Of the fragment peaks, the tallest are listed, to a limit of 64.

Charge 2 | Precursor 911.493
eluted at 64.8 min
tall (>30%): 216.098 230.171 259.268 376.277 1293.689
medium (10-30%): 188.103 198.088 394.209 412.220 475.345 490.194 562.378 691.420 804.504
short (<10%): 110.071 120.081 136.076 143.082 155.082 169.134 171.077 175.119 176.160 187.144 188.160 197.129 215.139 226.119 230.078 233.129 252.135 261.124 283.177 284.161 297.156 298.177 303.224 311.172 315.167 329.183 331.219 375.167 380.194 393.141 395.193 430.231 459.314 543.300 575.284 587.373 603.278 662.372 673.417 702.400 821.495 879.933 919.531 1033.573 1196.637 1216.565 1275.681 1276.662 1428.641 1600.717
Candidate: NTITVPYNDLESVK[TMT6plex]
Match confidence: 99%
Formula: C78[13C]4H133N18[15N]O27; Explained intensity: 63%; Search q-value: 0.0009; Protein match: Glutamate-1-semialdehyde 2,1-aminomutase (hemL, P30949); Protein positions: 178-191; Protein's organism: Bacillus subtilis; Precursor neutral mass: 1820.971 Da; Order taken from the database: N1-T2
Fragment matches:
mz,ion
376.277,y1
475.345,y2
562.378,y3
691.420,y4
804.504,y5
919.531,y6
1033.573,y7
1196.637,y8
1293.689,y9
216.098,b2
329.183,b3
430.231,b4
1275.681,y9-H2O
1276.662,y9-NH3
198.088,b2-H2O
311.172,b3-H2O
412.220,b4-H2O
188.103,a2
169.134,int(VP-CO)
187.144,int(TI-CO)
197.129,int(VP)
215.139,int(TI)
230.078,int(ND)
233.129,int(PY-CO)
261.124,int(PY)
298.177,int(TVP)
375.167,int(PYN)
393.141,int(YND)
490.194,int(PYND)
603.278,int(PYNDL)
136.076,imm(Y)
230.171,intact tag

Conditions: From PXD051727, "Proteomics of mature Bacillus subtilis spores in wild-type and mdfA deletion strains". Source organism: Bacillus subtilis PY79. Sample details: strain: PY79; material: mature spores; extract: high pH reversed-phase peptide fraction; fraction: 2. The proteins were cleaved with trypsin. Run on Orbitrap Fusion.